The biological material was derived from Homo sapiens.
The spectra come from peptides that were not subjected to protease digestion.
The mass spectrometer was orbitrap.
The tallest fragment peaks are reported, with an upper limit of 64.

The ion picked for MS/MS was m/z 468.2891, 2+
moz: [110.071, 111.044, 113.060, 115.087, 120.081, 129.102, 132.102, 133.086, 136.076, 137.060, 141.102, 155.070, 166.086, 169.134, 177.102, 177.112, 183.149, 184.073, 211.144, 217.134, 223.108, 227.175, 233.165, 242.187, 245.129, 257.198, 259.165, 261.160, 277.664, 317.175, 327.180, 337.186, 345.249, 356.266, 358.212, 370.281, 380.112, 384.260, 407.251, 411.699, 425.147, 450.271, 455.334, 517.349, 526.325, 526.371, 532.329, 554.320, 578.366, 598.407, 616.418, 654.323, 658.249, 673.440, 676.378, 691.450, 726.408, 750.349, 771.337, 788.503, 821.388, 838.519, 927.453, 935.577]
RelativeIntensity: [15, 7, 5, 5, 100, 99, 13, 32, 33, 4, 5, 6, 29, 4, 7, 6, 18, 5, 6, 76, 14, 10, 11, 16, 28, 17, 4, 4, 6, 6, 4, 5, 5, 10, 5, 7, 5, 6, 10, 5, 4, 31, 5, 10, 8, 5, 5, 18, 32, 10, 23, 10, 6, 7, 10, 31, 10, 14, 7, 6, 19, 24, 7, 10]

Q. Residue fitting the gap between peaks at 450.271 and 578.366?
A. The gap comes to 128.095. The residue that fits is lysine (K), residue mass 128.095.

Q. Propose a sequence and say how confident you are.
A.
1. PFLKKVGF, probability 0.99

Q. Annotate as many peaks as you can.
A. 166.086 y1, 223.108 y2, 450.271 y4, 578.366 y5, 691.450 y6, 838.519 y7, 245.129 b2, 358.212 b3, 217.134 a2, 935.577 precursor, 356.266 KKV internal, 370.281 LKK internal, 517.349 FLKK internal, 120.081 F immonium

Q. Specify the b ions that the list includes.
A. b2 and b3.

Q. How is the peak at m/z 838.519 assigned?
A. The peak at m/z 838.519 is the ion y7, which here means the last 7 residues (FLKKVGF), charge 1+.

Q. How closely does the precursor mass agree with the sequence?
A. The deviation from the calculated m/z of 468.2893 is -0.4 ppm.

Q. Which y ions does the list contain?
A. y1, y2, y4, y5, y6 and y7.